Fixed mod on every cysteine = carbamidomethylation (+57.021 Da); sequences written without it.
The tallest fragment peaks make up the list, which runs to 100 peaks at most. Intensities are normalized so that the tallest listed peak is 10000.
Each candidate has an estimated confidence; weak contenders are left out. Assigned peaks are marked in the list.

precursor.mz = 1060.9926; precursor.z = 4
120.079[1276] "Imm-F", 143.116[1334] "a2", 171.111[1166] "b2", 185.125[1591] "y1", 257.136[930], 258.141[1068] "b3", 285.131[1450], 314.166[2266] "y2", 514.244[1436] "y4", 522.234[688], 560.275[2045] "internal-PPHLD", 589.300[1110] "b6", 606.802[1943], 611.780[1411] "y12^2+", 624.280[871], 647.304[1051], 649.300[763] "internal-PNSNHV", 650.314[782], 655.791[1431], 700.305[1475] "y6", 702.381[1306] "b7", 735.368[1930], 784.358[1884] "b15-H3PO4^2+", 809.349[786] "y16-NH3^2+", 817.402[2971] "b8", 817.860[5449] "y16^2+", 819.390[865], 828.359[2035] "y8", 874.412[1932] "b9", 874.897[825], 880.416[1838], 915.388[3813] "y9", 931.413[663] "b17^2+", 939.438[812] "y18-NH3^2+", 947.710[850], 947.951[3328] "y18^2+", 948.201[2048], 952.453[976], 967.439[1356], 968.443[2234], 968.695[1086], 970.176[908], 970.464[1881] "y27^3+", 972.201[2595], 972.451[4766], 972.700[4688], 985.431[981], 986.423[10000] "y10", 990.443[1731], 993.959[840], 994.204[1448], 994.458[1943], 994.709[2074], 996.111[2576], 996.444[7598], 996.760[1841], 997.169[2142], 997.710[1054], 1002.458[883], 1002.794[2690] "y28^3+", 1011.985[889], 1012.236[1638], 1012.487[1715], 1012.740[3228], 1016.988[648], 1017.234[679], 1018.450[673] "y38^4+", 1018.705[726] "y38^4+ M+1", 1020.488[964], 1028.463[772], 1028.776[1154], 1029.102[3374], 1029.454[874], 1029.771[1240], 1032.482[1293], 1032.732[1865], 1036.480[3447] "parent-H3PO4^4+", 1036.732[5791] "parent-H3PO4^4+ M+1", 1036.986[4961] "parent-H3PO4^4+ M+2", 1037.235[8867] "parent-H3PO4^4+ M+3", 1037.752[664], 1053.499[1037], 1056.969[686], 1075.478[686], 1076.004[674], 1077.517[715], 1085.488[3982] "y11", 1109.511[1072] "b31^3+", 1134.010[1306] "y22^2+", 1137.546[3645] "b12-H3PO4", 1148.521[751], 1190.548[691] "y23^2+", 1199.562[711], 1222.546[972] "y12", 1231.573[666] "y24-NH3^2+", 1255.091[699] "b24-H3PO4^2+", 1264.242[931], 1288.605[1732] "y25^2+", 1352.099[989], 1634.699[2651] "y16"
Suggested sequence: AVSPPHLDGPPS(+79.97)PR(+10.01)S(+79.97)PVIGSEVFLPNSNHVASGAGEAEER(+10.01)
P(correct): 0.99
Alternatives: none in contention
Modified residues: phosphorylation on S12, a heavy SILAC label on R14, phosphorylation on S15 and a heavy SILAC label on R40
Calculated monoisotopic mass: 4239.9531 Da
Error: -2.8 ppm
Share of listed intensity explained: 52%
Cleavages seen: 22 of 39
Observed mass: 4239.941 Da
Order not shown by the fragments: A1-V2, P4-H6, P10-S12, R14-S15, P16-V17, G19-V22, F23-L24, P25-N28, G33-A34, G35-E36, A37-E38

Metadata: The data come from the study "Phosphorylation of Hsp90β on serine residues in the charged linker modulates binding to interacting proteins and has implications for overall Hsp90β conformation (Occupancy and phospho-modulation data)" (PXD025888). The sample material stems from Homo sapiens. The measurements were made on Orbitrap Fusion.